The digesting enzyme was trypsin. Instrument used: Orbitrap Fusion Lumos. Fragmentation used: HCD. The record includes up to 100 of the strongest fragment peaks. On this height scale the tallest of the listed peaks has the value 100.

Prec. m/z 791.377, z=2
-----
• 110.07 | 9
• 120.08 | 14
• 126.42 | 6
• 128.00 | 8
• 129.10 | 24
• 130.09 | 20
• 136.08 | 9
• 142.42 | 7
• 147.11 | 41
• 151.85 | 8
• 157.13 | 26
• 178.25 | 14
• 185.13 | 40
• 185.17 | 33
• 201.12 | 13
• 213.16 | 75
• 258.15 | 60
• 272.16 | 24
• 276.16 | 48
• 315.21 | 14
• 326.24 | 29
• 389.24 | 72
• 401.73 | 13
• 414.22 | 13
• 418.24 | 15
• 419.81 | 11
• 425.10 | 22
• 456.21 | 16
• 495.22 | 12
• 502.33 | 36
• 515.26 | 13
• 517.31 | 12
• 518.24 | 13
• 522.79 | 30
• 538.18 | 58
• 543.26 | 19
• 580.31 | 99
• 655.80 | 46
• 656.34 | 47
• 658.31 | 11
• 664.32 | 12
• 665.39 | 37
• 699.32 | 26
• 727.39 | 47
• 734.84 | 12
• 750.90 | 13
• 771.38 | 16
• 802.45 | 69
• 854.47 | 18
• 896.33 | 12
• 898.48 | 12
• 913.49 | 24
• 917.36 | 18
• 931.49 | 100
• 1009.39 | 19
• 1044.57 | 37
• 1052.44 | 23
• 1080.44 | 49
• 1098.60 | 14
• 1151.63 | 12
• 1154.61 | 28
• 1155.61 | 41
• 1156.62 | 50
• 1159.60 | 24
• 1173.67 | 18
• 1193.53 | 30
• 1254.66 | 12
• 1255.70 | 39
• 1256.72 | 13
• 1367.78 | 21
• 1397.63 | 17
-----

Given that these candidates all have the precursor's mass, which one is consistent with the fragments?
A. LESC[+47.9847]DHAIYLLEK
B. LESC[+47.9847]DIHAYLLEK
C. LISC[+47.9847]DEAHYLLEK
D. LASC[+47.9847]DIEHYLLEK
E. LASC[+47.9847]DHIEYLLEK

Option D: LASC[+47.9847]DIEHYLLEK.

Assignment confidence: strong, 90%
Peaks accounted for:
110.07,immonium H
129.10,y1-H2O
130.09,y1-NH3
136.08,immonium Y
147.11,y1
157.13,a2
185.13,b2
258.15,y2-H2O
272.16,b3
276.16,y2
389.24,y3
401.73,y6 2+
425.10,internal ASC[+47.9847]D
495.22,internal DIEH
502.33,y4
522.79,y8 2+
538.18,b5
543.26,internal IEHY
580.31,y9 2+
655.80,y10 2+
665.39,y5
699.32,y11 2+
734.84,y12 2+
802.45,y6
913.49,y7-H2O
917.36,b8
931.49,y7
1044.57,y8
1052.44,a9
1080.44,b9
1159.60,y9
1193.53,b10
1397.63,y11